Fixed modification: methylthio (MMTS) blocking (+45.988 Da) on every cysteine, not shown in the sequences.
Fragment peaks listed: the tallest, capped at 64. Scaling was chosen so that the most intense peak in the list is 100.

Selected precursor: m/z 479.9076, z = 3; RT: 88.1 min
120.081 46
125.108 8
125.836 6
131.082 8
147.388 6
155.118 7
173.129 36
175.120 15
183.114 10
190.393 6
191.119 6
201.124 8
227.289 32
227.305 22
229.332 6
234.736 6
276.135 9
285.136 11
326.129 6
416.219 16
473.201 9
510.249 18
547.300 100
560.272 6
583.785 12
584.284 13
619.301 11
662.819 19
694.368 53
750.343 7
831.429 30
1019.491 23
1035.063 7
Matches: {"LSAFGMHFPFQR": "almost certain"}
Chemical formula: C68H96N18O15S
Mass error: -0.9 ppm
Explained intensity: 77%
Bonds covered: 8 of 11
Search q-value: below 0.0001
Measured neutral mass: 1436.701 Da
Order not fixed by the main ion series: G5-M6, P9-Q11
Assignments: 120.081 = imm(F); 173.129 = a2; 175.120 = y1; 183.114 = b2-H2O; 201.124 = b2; 276.135 = int(FQ); 285.136 = int(HF); 326.129 = int(GMH); 416.219 = y6 2+; 473.201 = int(FGMH); 510.249 = y8 2+; 547.300 = y4; 583.785 = y9 2+; 584.284 = y9 2+ 13C; 619.301 = y10 2+; 662.819 = y11 2+; 694.368 = y5; 831.429 = y6; 1019.491 = y8

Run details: Biological source: Arabidopsis thaliana. The sample: strain: Col-0; material: seedlings, 7-day-old; extract: streptavidin pull-down of biotinylated proteins, on-bead trypsin digest. Cleaved with trypsin. MS/MS on Orbitrap Exploris 480, fragmentation by HCD.